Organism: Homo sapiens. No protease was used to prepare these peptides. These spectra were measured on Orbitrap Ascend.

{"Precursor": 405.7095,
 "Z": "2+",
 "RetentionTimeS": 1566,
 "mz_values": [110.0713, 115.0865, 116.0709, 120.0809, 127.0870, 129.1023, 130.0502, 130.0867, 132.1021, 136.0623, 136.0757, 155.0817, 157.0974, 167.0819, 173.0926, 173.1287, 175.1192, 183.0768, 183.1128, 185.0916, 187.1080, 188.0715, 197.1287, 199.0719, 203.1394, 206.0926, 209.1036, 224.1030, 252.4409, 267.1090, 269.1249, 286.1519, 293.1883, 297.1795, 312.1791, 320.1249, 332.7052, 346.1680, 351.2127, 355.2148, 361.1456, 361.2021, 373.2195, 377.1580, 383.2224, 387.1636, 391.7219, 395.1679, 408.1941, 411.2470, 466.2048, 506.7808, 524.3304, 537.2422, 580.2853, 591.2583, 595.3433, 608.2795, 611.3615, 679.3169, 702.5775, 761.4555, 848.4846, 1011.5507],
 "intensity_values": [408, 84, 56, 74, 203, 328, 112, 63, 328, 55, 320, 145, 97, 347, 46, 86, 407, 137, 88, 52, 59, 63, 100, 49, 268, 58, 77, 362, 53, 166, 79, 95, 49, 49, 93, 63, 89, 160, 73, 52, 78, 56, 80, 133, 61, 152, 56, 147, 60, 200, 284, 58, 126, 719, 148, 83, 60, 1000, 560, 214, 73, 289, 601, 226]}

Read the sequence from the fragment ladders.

A neutral mass of 809.404 Da follows from the precursor at m/z 405.7095 with charge 2+.

b-ion series, N-terminus onward, starting at 1.007 (a proton):
b2 267.1090: +266.1017 = possibly E + H (order not shown)
b3 395.1679: +128.0589 = Q
b4 466.2048: +71.0369 = A
b5 537.2422: +71.0374 = A
b6 608.2795: +71.0373 = A
b7 679.3169: +71.0374 = A
Step from the final b ion to the whole peptide (MH+ - H2O): 113.08 = L/I

What the steps support is [266.1017 Da]QAAAAL; they leave the rest open. Mass does not tell L from I, so L stands for either.

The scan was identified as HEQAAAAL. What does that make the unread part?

Gap 266.1017 -> HE (266.102)
The whole peptide comes to 809.403 Da, against 809.404 measured.

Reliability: 98%
Explained peaks: 132.1021 (y1+ +L) | 203.1394 (y2+ +A) | 267.1090 (b2+ +HE) | 395.1679 (b3+ +Q) | 466.2048 (b4+ +A) | 537.2422 (b5+ +A) | 269.1249 (b5++) | 608.2795 (b6+ +A) | 679.3169 (b7+ +A) | 377.1580 (b3-H2O+) | 591.2583 (b6-NH3+) | 580.2853 (a6+) | 110.0713 (immonium H)